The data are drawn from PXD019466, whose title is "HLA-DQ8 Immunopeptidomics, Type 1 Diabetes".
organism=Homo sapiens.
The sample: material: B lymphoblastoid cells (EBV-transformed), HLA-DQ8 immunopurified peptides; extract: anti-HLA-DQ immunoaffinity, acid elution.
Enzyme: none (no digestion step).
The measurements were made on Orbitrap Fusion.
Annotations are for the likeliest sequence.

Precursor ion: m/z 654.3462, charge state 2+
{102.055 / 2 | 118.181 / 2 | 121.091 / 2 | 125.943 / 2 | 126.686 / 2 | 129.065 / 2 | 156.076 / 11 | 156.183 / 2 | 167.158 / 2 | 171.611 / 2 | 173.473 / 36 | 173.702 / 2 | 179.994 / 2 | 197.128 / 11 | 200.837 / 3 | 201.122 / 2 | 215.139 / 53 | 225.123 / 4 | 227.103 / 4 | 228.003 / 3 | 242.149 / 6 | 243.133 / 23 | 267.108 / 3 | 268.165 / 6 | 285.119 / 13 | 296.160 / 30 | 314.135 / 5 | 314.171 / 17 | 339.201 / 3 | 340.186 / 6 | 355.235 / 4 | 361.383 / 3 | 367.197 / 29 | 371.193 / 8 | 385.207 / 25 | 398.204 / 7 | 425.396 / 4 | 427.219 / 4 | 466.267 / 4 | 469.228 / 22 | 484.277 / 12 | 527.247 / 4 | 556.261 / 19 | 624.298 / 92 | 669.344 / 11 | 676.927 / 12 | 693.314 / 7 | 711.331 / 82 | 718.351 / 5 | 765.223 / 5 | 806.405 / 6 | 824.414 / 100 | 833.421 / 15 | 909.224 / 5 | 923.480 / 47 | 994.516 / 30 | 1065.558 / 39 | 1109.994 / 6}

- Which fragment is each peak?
  102.06 -> a1, 156.08 -> y1, 201.12 -> int(IS), 215.14 -> a2, 225.12 -> b2-H2O, 227.10 -> int(PE), 242.15 -> int(AAV), 243.13 -> b2, 267.11 -> y2-H2O, 285.12 -> y2, 296.16 -> b3-H2O, 314.14 -> int(SPE), 314.17 -> b3, 340.19 -> int(PEL), 355.24 -> int(IAAV), 367.20 -> b4-H2O, 385.21 -> b4, 398.20 -> y3, 427.22 -> int(ISPE), 466.27 -> b5-H2O, 469.23 -> int(PELE), 484.28 -> b5, 527.25 -> y4, 624.30 -> y5, 693.31 -> y6-H2O, 711.33 -> y6, 806.41 -> y7-H2O, 824.41 -> y7, 923.48 -> y8, 994.52 -> y9, 1065.56 -> y10

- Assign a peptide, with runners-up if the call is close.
  #1 EIAAVISPELEH (confidence 99%)